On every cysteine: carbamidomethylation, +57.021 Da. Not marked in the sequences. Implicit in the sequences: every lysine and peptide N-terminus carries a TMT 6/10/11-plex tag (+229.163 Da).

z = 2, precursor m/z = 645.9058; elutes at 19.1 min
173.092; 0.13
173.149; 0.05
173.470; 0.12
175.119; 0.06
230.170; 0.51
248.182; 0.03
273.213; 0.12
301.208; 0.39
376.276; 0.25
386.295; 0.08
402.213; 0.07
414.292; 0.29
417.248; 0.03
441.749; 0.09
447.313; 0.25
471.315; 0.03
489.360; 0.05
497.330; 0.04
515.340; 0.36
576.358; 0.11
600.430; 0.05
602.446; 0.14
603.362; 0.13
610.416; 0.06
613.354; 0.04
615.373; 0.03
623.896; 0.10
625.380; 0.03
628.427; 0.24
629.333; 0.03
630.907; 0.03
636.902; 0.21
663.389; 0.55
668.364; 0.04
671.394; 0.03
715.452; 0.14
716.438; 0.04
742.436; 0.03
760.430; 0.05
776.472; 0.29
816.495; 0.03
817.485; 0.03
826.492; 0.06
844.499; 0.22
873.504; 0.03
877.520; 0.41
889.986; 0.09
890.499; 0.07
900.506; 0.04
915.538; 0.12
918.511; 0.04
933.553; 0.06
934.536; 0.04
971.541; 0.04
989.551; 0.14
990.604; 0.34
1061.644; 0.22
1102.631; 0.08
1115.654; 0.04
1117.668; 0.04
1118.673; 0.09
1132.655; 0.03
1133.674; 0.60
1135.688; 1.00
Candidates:
- ALTISEAK 99%
Calculated monoisotopic mass: 1289.7960 Da
Intensity explained: 55%
Bond coverage: 7 of 7
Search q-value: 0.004
Identified fragments: intact tag = 230.17, a1 = 273.21, b1 = 301.21, y1 = 376.28, a2 = 386.30, b2 = 414.29, y2 = 447.31, b3-H2O = 497.33, b3 = 515.34, y3 = 576.36, a4 = 600.43, b4-H2O = 610.42, b4 = 628.43, parent-H2O++ = 636.90, y4 = 663.39, b5 = 715.45, y5 = 776.47, b6-H2O = 826.49, b6 = 844.50, y6 = 877.52, b7 = 915.54, y7 = 990.60

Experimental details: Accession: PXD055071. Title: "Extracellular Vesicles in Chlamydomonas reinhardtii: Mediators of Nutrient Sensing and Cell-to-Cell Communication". Sample species: Chlamydomonas reinhardtii. Sample details: material: extracellular vesicles from culture medium. Proteins were cut into peptides with trypsin. The mass spectrometer used was Orbitrap Fusion, with HCD as the fragmentation method.